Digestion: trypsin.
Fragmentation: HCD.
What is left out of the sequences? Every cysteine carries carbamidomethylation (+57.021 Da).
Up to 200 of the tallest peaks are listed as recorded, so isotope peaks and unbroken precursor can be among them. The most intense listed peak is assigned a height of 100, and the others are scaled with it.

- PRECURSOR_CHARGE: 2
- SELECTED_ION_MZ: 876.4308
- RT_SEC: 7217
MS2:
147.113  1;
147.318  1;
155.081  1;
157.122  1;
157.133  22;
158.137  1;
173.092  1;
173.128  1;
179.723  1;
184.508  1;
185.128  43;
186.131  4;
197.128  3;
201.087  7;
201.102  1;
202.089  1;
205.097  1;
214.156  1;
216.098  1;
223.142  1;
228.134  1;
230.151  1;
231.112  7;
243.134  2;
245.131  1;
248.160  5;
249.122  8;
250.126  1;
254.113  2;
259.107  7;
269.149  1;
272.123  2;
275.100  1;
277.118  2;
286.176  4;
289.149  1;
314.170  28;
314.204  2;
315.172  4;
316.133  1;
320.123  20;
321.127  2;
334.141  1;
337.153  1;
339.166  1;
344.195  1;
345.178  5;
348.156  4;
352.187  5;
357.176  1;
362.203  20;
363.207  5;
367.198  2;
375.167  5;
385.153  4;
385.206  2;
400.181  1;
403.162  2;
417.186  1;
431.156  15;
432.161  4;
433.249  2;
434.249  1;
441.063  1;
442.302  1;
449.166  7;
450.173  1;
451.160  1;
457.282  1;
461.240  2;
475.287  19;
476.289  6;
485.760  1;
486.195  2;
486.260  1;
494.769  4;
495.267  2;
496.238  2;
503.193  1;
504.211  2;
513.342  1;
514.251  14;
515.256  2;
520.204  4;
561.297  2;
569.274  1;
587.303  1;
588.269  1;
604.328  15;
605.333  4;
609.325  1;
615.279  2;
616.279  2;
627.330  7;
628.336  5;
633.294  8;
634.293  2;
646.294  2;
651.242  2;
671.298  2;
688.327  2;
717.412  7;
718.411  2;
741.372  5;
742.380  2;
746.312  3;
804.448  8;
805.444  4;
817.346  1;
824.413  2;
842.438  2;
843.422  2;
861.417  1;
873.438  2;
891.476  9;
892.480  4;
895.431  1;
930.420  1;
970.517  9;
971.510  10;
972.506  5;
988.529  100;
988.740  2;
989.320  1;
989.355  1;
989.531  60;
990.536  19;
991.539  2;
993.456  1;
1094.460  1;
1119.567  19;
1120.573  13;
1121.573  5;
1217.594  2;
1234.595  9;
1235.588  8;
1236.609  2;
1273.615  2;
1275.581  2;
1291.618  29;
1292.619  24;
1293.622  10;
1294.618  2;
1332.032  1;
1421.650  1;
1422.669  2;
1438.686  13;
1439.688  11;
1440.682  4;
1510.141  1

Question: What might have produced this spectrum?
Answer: LAEFGDMPSSLEINTK
Assignment confidence: very strong, 99%
Next best: none

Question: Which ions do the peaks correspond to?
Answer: 147.113 [y1] | 248.160 [y2] | 362.203 [y3] | 475.287 [y4] | 604.328 [y5] | 717.412 [y6] | 804.448 [y7] | 891.476 [y8] | 988.529 [y9] | 494.769 [y9²⁺] | 1119.567 [y10] | 1234.595 [y11] | 1291.618 [y12] | 1438.686 [y13] | 185.128 [b2] | 314.170 [b3] | 461.240 [b4] | 230.151 [y2-H2O] | 344.195 [y3-H2O] | 345.178 [y3-NH3] | 587.303 [y5-NH3] | 970.517 [y9-H2O] | 971.510 [y9-NH3] | 485.760 [y9-H2O²⁺] | 486.260 [y9-NH3²⁺] | 1273.615 [y12-H2O] | 1421.650 [y13-NH3] | 615.279 [b6-H2O] | 746.312 [b7-H2O] | 157.133 [a2] | 286.176 [a3] | 173.092 [int(AE-CO)] | 201.087 [int(AE)] | 205.097 [int(FG)] | 216.098 [int(NT)] | 228.134 [int(IN)] | 243.134 [int(LE)] | 249.122 [int(EF-CO)] | 254.113 [int(PSS-H2O)] | 259.107 [int(EF-H2O)] | 272.123 [int(PSS)] | 277.118 [int(EF)] | 316.133 [int(MPS)] | 320.123 [int(FGD)] | 334.141 [int(EFG)] | 339.166 [int(EIN-H2O)] | 348.156 [int(AEF)] | 357.176 [int(EIN)] | 385.206 [int(PSSL)] | 403.162 [int(MPSS)] | 431.156 [int(DMPS)] | 449.166 [int(EFGD)] | 514.251 [int(PSSLE)] | 627.330 [int(PSSLEI)] | 158.137 [a2 M+1] | 186.131 [b2 M+1] | 202.089 [int(AE) M+1] | 250.126 [int(EF-CO) M+1] | 315.172 [b3 M+1] | 321.127 [int(FGD) M+1] | 363.207 [y3 M+1] | 432.161 [int(DMPS) M+1] | 450.173 [int(EFGD) M+1] | 476.289 [y4 M+1] | 495.267 [y9²⁺ M+1] | 515.256 [int(PSSLE) M+1] | 605.333 [y5 M+1] | 628.336 [int(PSSLEI) M+1] | 718.411 [y6 M+1] | 805.444 [y7 M+1] | 892.480 [y8 M+1] | 972.506 [y9-NH3 M+1] | 1120.573 [y10 M+1] | 1121.573 [y10 M+2] | 1292.619 [y12 M+1] | 1293.622 [y12 M+2] | 1294.618 [y12 M+3] | 1439.688 [y13 M+1] | 1440.682 [y13 M+2]

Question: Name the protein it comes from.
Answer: Pyruvate dehydrogenase E1 component (B9G79_16325, A0A1Z3NC53, Bdellovibrio bacteriovorus), residues 430 to 445.

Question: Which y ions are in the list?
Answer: y1, y2, y3, y4, y5, y6, y7, y8, y9, y10, y11, y12 and y13.